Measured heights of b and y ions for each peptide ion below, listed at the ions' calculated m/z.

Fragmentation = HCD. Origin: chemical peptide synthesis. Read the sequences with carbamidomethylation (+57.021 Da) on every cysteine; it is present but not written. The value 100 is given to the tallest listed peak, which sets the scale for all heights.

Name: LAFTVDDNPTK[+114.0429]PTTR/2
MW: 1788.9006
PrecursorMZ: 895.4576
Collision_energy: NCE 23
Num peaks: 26
175.119 3 y1+
185.128 3 b2+
276.167 1 y2+
332.197 4 b3+
377.214 1 y3+
433.245 7 b4+
474.267 100 y4+
532.313 6 b5+
629.805 2 y10++
647.340 5 b6+
679.339 4 y11++
716.405 6 y5+
729.863 12 y12++
762.367 8 b7+
803.397 22 y13++
817.453 3 y6+
838.916 6 y14++
876.410 9 b8+
914.505 43 y7+
1028.548 18 y8+
1074.510 1 b10+
1143.575 12 y9+
1258.602 33 y10+
1316.648 39 b11+
1357.671 7 y11+
1458.718 5 y12+

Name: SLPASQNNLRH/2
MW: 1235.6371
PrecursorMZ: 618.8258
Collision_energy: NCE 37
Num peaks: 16
156.077 33 y1+
201.123 11 b2+
298.176 4 b3+
312.178 12 y2+
425.262 7 y3+
434.723 23 y7++
470.241 19 y8++
518.768 81 y9++
539.305 12 y4+
575.310 2 y10++
653.348 34 y5+
781.406 26 y6+
868.438 100 y7+
939.476 75 y8+
1036.528 97 y9+
1081.575 3 b10+

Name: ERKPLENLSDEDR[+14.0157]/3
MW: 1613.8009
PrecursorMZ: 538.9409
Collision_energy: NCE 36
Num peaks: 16
189.135 25 y1+
286.151 7 b2+
304.162 14 y2+
377.216 10 b6++
414.246 9 b3+
433.204 28 y3+
434.238 6 b7++
490.780 3 b8++
548.231 30 y4+
624.383 9 b5+
635.263 100 y5+
748.347 24 y6+
753.425 17 b6+
862.390 17 y7+
867.468 11 b7+
991.433 5 y8+

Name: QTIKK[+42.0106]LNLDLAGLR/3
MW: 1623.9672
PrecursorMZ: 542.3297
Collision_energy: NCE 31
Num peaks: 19
175.119 8 y1+
230.114 3 b2+
265.176 2 y5++
288.203 2 y2+
345.224 35 y3+
416.262 79 y4+
471.293 7 b4+
529.346 83 y5+
641.398 2 b5+
641.896 14 y11++
644.373 100 y6+
698.438 11 y12++
748.962 5 y13++
754.482 6 b6+
757.457 38 y7+
868.525 6 b7+
871.500 24 y8+
984.584 9 y9+
1154.689 8 y10+

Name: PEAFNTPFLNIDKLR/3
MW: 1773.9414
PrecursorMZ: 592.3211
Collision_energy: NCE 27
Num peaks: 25
175.119 3 y1+
208.653 6 y3++
227.103 45 b2+
298.140 23 b3+
322.708 6 y5++
379.730 10 y6++
416.298 10 y3+
436.272 10 y7++
445.208 6 b4+
531.325 23 y4+
558.332 48 y9++
559.251 6 b5+
608.856 16 y10++
644.409 16 y5+
660.299 19 b6+
665.878 23 y11++
739.412 32 y12++
758.452 45 y6+
774.930 100 y13++
839.452 42 y14++
871.536 23 y7+
904.420 16 b8+
1018.604 10 y8+
1115.657 29 y9+
1131.547 3 b10+

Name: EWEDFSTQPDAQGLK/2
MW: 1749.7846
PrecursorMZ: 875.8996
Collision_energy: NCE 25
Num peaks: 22
147.113 4 y1+
260.197 1 y2+
316.129 12 b2+
317.218 9 y3+
445.172 5 b3+
445.277 4 y4+
516.314 7 y5+
560.199 7 b4+
631.341 2 y6+
707.267 11 b5+
718.339 2 y13++
728.394 100 y7+
794.299 5 b6+
811.378 1 y14++
856.452 17 y8+
895.347 2 b7+
957.500 27 y9+
1023.405 8 b8+
1044.532 47 y10+
1191.600 14 y11+
1306.627 16 y12+
1435.670 14 y13+

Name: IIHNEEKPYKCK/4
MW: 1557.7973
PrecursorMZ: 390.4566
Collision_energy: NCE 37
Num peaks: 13
147.113 14 y1+
307.143 100 y2+
348.181 37 y5++
364.234 5 b3+
435.238 43 y3+
444.884 20 y10+++
598.302 48 y4+
666.822 8 y10++
695.354 83 y5+
823.449 10 y6+
952.492 3 y7+
1081.535 3 y8+
1195.578 2 y9+

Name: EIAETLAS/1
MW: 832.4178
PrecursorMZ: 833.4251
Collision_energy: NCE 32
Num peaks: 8
177.087 12 y2+
243.134 74 b2+
290.171 7 y3+
314.171 100 b3+
443.214 53 b4+
544.261 69 b5+
657.345 21 b6+
728.383 7 b7+

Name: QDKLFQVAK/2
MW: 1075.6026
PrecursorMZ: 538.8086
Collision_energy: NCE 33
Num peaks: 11
147.113 100 y1+
218.150 94 y2+
244.093 8 b2+
316.674 2 b5++
317.218 33 y3+
372.188 9 b3+
380.703 3 b6++
417.266 6 y7++
445.277 13 y4+
474.779 4 y8++
485.272 8 b4+